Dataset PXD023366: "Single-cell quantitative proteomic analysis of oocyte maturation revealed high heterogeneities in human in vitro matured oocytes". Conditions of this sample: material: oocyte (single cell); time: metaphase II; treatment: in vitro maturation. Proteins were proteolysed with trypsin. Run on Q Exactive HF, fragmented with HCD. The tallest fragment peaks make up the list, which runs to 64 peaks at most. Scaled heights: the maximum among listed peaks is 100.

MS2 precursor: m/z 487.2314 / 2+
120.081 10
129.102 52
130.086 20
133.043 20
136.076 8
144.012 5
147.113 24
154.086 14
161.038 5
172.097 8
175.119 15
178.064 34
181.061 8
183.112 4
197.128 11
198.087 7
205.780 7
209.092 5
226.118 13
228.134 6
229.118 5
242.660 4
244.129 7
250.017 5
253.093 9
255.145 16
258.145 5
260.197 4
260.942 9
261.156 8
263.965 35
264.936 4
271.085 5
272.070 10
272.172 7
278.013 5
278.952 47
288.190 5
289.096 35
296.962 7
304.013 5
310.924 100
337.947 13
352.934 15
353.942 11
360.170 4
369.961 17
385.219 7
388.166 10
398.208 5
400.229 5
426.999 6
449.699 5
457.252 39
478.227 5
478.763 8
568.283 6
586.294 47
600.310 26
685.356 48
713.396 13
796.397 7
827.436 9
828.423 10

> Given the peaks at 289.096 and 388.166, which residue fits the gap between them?
It works out to 99.070, which fits valine (V) (residue mass 99.068).

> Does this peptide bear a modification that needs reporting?
Modified: yes (carbamidomethylation on C1).

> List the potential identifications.
#1 C[Carbamidomethyl]QVEGGAPR (confidence 0.99)

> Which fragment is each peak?
y(7) = 685.36, y(6) = 586.29, y(5) = 457.25, b(2) = 289.10, a(1) = 133.04, y(2)-NH3 = 255.15, y(1) = 175.12, internal-GAP = 226.12, b(3) = 388.17, b(2)-NH3 = 272.07, y(8)-NH3 = 796.40, y(2) = 272.17, y(6)-H2O = 568.28, y(8)-H2O(2+) = 398.21, y(4) = 400.23, precursor-H2O(2+) = 478.23, b(2)-H2O = 271.09, a(3) = 360.17

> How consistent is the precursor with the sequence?
m/z calculated: 487.2296. Resulting error: +3.6 ppm.

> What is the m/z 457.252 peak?
Ion y(5) is the peak at m/z 457.252: the last 5 residues (GGAPR), charge 1+.

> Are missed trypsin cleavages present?
Count: 0.